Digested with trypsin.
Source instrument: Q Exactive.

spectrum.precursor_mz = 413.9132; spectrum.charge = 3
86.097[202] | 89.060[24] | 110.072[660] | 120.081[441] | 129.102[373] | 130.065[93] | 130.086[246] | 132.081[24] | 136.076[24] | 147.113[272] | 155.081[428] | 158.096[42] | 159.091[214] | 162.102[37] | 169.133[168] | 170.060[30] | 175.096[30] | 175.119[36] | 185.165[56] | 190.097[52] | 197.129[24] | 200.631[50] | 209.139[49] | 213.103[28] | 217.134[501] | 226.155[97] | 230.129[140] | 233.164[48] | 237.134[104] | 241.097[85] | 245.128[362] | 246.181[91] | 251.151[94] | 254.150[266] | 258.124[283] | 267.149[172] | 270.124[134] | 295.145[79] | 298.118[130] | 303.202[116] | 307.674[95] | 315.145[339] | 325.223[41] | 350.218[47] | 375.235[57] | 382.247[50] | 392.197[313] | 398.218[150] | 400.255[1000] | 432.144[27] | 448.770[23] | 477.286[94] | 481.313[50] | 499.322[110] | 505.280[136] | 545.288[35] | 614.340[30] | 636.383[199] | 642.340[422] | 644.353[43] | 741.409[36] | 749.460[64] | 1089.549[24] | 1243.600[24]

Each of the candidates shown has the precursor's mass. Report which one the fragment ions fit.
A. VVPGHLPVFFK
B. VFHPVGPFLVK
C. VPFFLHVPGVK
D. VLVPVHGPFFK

The answer is C. b and y ions matched in the spectrum: 1 for A, 2 for B, 12 for C and 1 for D.

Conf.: 0.99
Explained peaks:
- y1, 147.113
- y2, 246.181
- y3, 303.202
- y4, 400.255
- y4++, 200.631
- y5, 499.322
- y6, 636.383
- y7, 749.460
- y7++, 375.235
- y8++, 448.770
- b2, 197.129
- b6, 741.409
- y1-H2O, 129.102
- y1-NH3, 130.086
- y4-H2O, 382.247
- a2, 169.133
- internal VPG, 254.150
- internal LHV, 350.218
- internal PFF, 392.197
- internal FLH, 398.218
- internal PFFL, 505.280
- internal FFLH, 545.288
- internal PFFLH, 642.340
- imm L/I, 86.097
- imm H, 110.072
- imm F, 120.081